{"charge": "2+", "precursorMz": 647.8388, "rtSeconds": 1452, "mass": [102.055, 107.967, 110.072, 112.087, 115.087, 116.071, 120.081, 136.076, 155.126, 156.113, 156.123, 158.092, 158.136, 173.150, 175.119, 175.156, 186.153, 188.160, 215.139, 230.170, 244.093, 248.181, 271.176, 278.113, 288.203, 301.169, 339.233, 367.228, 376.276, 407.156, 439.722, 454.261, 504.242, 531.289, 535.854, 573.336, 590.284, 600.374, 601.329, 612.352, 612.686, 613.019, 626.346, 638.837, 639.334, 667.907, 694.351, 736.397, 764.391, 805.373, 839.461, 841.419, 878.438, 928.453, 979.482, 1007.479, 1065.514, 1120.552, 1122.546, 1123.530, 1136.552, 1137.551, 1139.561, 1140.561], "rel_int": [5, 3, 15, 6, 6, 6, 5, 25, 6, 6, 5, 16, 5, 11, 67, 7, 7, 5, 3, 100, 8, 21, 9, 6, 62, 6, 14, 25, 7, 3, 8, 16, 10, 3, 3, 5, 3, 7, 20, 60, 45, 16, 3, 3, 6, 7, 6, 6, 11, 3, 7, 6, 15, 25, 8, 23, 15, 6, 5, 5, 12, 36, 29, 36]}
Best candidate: [TMT6plex]-HSFYNELR (confidence 99%)
Modified residues: a TMT 6/10/11-plex tag on the N-terminus; Chemical formula: C56[13C]4H88N15[15N]O16; Error: -3.0 ppm; Matched intensity: 57%; Precursor neutral mass: 1293.663 Da; Residues whose order the peaks leave open: none
Matched peaks: 175.119 is y1 +R | 288.203 is y2 +L | 531.289 is y4 +NE | 694.351 is y5 +Y | 841.419 is y6 +F | 928.453 is y7 +S | 367.228 is b1 +[TMT6plex]-H | 454.261 is b2 +S | 601.329 is b3 +F | 764.391 is b4 +Y | 878.438 is b5 +N | 439.722 is b5(2+) | 1007.479 is b6 +E | 504.242 is b6(2+) | 1120.552 is b7 +L | 158.092 is y1-NH3 | 271.176 is y2-NH3 | 339.233 is a1 | 573.336 is a3 | 736.397 is a4 | 979.482 is a6 | 638.837 is parent-H2O(2+) | 244.093 is internal NE | 278.113 is internal YN | 407.156 is internal YNE | 102.055 is immonium E | 110.072 is immonium H | 112.087 is immonium R-NH3 | 120.081 is immonium F | 136.076 is immonium Y | 230.170 is cleaved tag

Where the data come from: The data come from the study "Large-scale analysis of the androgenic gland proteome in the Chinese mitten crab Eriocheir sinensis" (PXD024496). The sample was sourced from Eriocheir sinensis. The sample: material: androgenic gland. Digestion of the proteins employed trypsin. The peptide ions were fragmented by HCD; the mass spectrometer was Q Exactive HF.